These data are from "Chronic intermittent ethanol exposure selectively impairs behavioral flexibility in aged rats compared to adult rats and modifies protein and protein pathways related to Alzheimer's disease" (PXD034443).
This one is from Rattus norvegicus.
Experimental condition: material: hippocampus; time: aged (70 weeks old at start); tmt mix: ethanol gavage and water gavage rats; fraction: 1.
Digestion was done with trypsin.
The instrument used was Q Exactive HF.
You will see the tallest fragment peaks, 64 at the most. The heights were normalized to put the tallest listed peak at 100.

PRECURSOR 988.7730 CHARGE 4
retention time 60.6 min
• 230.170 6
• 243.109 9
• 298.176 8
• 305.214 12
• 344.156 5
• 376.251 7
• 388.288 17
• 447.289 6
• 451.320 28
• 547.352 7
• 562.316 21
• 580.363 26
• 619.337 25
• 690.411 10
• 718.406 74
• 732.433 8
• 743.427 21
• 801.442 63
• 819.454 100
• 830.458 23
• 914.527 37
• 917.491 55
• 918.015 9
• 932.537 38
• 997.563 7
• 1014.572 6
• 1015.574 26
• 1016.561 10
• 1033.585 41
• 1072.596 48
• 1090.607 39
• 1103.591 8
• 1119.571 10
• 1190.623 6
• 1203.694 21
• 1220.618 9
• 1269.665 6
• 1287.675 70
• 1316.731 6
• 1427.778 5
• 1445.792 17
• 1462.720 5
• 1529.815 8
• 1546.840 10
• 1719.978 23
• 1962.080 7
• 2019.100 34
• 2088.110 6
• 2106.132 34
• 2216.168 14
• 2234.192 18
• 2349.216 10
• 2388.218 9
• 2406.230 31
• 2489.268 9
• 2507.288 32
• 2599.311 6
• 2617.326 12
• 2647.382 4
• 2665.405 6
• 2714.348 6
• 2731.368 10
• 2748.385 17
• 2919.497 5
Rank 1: (tmtpro)-AADGVTLTGINQTGDQSGQNK(tmtpro)PSSVSSYEK(tmtpro) (almost certain)
Mass error: -0.4 ppm | Intensity explained: 91% | Backbone bonds with an ion: 27 of 29 | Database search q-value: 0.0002 | Residues the ladder does not order: N11-Q12, Q19-N20
Ion assignments: 819.454 (b6) | 718.406 (b5) | 1287.675 (y9) | 801.442 (b6-H2O) | 917.491 (y5) | 1072.596 (b9-H2O) | 1033.585 (b8) | 1090.607 (b9) | 932.537 (b7) | 914.527 (b7-H2O) | 2106.132 (y14) | 2019.100 (y13) | 2507.288 (y18) | 2406.230 (y17) | 451.320 (y1) | 580.363 (y2) | 1015.574 (b8-H2O) | 619.337 (b4) | 830.458 (y4) | 1719.978 (y10) | 743.427 (y3) | 562.316 (b3) | 1203.694 (b10) | 2234.192 (y15) | 1445.792 (b12) | 2216.168 (y15-H2O) | 305.214 (whole tag) | 2617.326 (y19-H2O) | 690.411 (a5) | 1016.561 (y6) | 2731.368 (y20-H2O) | 1546.840 (b13) | 2349.216 (y16) | 243.109 (internal NQ) | 2388.218 (y17-H2O) | 2489.268 (y18-H2O) | 732.433 (internal GQNK(tmtpro)) | 1529.815 (b13-NH3) | 1103.591 (y7) | 376.251 (b1) | 1962.080 (y12) | 547.352 (internal NK(tmtpro)) | 447.289 (b2) | 1190.623 (y8) | 1269.665 (y9-H2O) | 2088.110 (y14-H2O) | 2665.405 (b21) | 2919.497 (y22) | 344.156 (internal NQT) | 1427.778 (b12-H2O) | 2647.382 (b21-H2O)